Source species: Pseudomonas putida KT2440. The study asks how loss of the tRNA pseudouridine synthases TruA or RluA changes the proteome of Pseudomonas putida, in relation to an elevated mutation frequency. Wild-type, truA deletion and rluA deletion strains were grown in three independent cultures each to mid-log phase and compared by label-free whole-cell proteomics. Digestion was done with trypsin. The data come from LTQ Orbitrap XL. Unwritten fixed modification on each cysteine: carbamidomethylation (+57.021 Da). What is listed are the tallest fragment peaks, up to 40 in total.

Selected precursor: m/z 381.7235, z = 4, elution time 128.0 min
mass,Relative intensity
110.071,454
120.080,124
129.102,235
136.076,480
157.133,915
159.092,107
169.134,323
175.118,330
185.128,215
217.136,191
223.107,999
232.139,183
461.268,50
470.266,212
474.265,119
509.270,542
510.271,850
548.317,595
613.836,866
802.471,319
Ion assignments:
- 175.118: y1 +R
- 232.139: y2 +G
- 474.265: y4 +IE
- 802.471: y7 +SLK
- 470.266: y8^2 +H
- 548.317: y10^2 +GV
- 613.836: y11^2 +M
- 185.128: b2 +LA
- 461.268: y8-H2O^2
- 157.133: a2
- 110.071: Imm-H
Assignment: LALMGVHSLKIEGR (99%)
Modified residues: none
Formula: C67H118N20O18S
Bond coverage: 8 of 13
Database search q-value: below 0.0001
Protein match: Peptidase (yegQ, Q88KT3)
Precursor neutral mass: 1522.865 Da
Residues the ladder does not order: L1-A2, G5-V6, S8-K10, I11-E12